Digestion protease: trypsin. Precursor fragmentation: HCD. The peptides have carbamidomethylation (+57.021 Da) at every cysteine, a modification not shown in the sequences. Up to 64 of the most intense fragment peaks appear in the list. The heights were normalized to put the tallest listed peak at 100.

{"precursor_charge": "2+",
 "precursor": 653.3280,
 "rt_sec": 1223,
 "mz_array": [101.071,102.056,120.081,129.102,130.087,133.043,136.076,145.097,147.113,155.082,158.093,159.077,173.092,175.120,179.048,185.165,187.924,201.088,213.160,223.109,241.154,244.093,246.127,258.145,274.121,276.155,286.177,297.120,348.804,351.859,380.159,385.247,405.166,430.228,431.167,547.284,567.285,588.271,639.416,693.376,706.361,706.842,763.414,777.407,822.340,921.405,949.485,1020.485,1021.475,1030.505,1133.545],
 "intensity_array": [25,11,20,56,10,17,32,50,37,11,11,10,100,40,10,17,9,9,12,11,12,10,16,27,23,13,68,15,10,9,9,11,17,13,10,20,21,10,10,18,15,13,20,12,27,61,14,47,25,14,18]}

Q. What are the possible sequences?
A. TALVVCDRDEK
Certainty: 99%

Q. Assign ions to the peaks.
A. 102.056 -> imm. E; 129.102 -> y1-H2O; 130.087 -> y1-NH3; 133.043 -> imm. C(cam); 145.097 -> a2; 147.113 -> y1; 155.082 -> b2-H2O; 173.092 -> b2; 185.165 -> int. LV-CO; 213.160 -> int. LV; 258.145 -> y2-H2O; 276.155 -> y2; 286.177 -> b3; 385.247 -> b4; 547.284 -> y4; 567.285 -> y9^2; 822.340 -> y6; 921.405 -> y7; 1020.485 -> y8; 1030.505 -> b9

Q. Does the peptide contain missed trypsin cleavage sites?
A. 1, after R8.